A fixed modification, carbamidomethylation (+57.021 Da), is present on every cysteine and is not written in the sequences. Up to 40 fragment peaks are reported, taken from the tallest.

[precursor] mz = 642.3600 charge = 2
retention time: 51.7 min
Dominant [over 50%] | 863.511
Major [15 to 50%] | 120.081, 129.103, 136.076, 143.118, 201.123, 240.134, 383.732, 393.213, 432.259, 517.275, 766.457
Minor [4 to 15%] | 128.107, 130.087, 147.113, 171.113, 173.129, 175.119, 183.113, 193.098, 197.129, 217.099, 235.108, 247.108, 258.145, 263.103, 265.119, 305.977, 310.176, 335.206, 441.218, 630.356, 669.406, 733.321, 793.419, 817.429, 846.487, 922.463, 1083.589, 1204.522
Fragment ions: 175.119 y1, 669.406 y6, 335.206 y6²⁺, 766.457 y7, 383.732 y7²⁺, 863.511 y8, 432.259 y8²⁺, 1083.589 y10, 201.123 b2, 258.145 b3, 846.487 y8-NH3, 183.113 b2-H2O, 240.134 b3-H2O, 173.129 a2, 143.118 int LG-CO, 171.113 int LG, 136.076 imm. Y
Putative peptide: VTGYPPPQLGVR
Reliability: 99%
PTMs: none
Elemental formula: C59H94N16O16
Precursor neutral mass: 1282.705 Da
Order not shown by the fragments: V1-T2, P7-V11

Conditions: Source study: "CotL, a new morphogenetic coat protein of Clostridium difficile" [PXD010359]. Origin (species): Clostridioides difficile 630. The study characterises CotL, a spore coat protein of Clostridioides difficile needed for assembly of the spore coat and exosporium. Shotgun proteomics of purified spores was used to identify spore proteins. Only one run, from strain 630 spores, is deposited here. The sample: strain: 630; material: spores; extract: total spore proteins, urea 8 M. Proteins were subjected to digestion with trypsin. Acquisition: HCD on Q Exactive HF.